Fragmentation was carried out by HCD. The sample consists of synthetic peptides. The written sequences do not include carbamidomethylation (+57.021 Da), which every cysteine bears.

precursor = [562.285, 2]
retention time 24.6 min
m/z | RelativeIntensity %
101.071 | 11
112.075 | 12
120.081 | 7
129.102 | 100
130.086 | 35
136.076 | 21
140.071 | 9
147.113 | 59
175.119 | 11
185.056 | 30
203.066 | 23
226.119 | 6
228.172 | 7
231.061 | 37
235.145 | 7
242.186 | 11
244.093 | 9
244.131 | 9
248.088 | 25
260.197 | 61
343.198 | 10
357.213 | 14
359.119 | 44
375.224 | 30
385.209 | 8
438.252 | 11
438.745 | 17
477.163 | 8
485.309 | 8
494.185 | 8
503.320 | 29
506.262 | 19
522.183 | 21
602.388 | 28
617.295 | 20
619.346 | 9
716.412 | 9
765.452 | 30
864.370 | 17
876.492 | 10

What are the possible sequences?
DDQYVKDLK
ID confidence: 0.99
Other candidates: -

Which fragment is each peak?
* 101.07 = Q immonium
* 129.10 = y1-H2O
* 130.09 = y1-NH3
* 136.08 = Y immonium
* 147.11 = y1
* 203.07 = a2
* 228.17 = internal-VK
* 231.06 = b2
* 242.19 = y2-H2O
* 244.09 = internal-DQ
* 244.13 = internal-KD
* 260.20 = y2
* 343.20 = internal-VKD
* 357.21 = y3-H2O
* 359.12 = b3
* 375.22 = y3
* 438.25 = y7-H2O 2+
* 438.75 = y7-NH3 2+
* 485.31 = y4-H2O
* 494.19 = a4
* 503.32 = y4
* 506.26 = internal-YVKD
* 522.18 = b4
* 602.39 = y5
* 765.45 = y6
* 864.37 = b7